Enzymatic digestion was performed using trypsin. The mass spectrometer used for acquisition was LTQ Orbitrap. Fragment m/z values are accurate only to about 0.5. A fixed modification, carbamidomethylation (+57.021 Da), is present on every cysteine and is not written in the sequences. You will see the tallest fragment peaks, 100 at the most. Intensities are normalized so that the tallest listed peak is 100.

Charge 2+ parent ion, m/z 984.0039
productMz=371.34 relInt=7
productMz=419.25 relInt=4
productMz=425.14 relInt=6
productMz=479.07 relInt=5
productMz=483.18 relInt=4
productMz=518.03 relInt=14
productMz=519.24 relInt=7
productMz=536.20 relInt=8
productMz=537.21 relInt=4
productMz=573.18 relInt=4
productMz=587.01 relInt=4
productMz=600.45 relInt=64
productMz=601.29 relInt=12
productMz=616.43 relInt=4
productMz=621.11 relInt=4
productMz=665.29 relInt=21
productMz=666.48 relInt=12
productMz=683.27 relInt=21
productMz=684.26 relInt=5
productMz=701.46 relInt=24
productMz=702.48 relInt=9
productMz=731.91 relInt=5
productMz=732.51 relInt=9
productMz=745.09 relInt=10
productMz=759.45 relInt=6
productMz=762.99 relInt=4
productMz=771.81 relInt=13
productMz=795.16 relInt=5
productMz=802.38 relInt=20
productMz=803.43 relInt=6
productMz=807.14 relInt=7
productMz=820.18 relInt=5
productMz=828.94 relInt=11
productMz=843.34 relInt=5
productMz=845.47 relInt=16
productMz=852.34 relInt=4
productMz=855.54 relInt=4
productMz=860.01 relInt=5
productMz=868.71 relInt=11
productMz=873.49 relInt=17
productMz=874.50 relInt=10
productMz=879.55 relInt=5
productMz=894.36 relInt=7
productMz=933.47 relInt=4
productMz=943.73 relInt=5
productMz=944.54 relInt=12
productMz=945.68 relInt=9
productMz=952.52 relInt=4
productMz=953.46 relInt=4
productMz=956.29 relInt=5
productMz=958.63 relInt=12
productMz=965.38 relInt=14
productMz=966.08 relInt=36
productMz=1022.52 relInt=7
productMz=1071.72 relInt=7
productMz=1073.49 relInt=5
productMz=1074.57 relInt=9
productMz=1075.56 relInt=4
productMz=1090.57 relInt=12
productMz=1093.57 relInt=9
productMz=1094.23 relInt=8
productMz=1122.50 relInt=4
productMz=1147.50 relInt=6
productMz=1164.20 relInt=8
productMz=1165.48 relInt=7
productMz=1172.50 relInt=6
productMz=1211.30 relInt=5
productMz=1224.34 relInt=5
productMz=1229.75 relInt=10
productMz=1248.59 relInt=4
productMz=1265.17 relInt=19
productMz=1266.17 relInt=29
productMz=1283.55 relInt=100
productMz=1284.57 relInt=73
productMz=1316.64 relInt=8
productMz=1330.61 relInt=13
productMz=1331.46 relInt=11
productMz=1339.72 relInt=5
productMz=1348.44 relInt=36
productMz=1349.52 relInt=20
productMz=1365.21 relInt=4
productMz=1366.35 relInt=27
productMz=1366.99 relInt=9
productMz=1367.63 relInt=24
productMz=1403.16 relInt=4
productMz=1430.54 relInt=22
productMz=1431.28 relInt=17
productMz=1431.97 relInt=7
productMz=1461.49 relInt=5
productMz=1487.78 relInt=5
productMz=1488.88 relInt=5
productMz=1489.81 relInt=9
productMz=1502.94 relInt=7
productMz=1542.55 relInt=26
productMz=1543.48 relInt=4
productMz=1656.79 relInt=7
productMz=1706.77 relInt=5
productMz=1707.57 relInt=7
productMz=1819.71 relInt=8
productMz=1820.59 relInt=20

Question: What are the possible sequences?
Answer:
- FYNPESGTILLDEVEIK: confident

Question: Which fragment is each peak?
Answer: 1542.55 y14 | 1820.59 b16 | 845.47 y7 | 771.81 y14^2 | 958.63 y8 | 828.94 y15^2 | 1229.75 y11 | 732.51 y6 | 1819.71 y16 | 536.20 y9^2 | 1316.64 y12 | 1656.79 y15 | 1071.72 y9 | 1707.57 b15 | 425.14 b3 | 1172.50 y10 | 795.16 b7 | 1461.49 b13-H2O | 1122.50 b10 | 1543.48 y14 isotope

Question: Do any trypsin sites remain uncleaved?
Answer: No missed sites.

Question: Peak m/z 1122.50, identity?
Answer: At m/z 1122.50 the ion is b10, which denotes the first 10 residues (FYNPESGTIL), charge 1+.